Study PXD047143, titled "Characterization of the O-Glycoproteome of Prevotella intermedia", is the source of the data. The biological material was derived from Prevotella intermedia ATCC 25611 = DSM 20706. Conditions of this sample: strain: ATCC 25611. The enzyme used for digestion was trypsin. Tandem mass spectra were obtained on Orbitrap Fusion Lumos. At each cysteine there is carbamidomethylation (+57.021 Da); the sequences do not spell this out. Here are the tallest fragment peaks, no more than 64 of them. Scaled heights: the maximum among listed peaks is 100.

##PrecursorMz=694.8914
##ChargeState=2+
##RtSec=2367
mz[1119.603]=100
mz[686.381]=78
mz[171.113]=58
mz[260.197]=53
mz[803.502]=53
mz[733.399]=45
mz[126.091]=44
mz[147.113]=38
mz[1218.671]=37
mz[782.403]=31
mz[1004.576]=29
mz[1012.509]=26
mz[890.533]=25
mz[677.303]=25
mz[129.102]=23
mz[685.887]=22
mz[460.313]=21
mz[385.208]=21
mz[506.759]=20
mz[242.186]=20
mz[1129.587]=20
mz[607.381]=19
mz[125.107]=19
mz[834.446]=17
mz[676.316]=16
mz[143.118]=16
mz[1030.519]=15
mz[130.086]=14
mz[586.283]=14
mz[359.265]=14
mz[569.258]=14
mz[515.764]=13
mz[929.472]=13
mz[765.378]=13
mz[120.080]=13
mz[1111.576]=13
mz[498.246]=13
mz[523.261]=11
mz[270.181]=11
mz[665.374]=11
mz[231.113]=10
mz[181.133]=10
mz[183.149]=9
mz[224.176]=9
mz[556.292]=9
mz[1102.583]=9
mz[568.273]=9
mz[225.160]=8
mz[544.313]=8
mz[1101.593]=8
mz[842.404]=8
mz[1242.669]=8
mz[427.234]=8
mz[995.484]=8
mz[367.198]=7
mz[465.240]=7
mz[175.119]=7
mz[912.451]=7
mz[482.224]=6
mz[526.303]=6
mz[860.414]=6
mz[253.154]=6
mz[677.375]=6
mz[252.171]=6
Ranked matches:
- [Acetyl]-KVDNSPVFTVIK | 90%
Chemical formula: C64H105N15O19 | Calculated monoisotopic mass: 1387.7711 Da | Mass error: -2.1 ppm | Bonds covered: 10 of 11 | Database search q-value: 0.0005 | Neutral mass: 1387.768 Da
Explained peaks:
y10	1119.603
precursor-NH3++	686.381
b1	171.113
y2	260.197
y7	803.502
y1	147.113
y11	1218.671
b7	782.403
y9	1004.576
b9-H2O	1012.509
y8	890.533
y1-H2O	129.102
precursor-H2O++	685.887
y4	460.313
b3	385.208
b9-H2O++	506.759
a2	242.186
b10	1129.587
y5	607.381
a1	143.118
b9	1030.519
y1-NH3	130.086
b5	586.283
y3	359.265
b5-NH3	569.258
b9++	515.764
b8	929.472
b7-NH3	765.378
immonium F	120.080
b10-H2O	1111.576
b2	270.181
b10-H2O++	556.292
y10-NH3	1102.583
b5-H2O	568.273
internal PVFTV	544.313
y10-H2O	1101.593
b11	1242.669
b3-H2O	367.198
b8++	465.240
b8-NH3	912.451
b4-NH3	482.224
b2-NH3	253.154
b2-H2O	252.171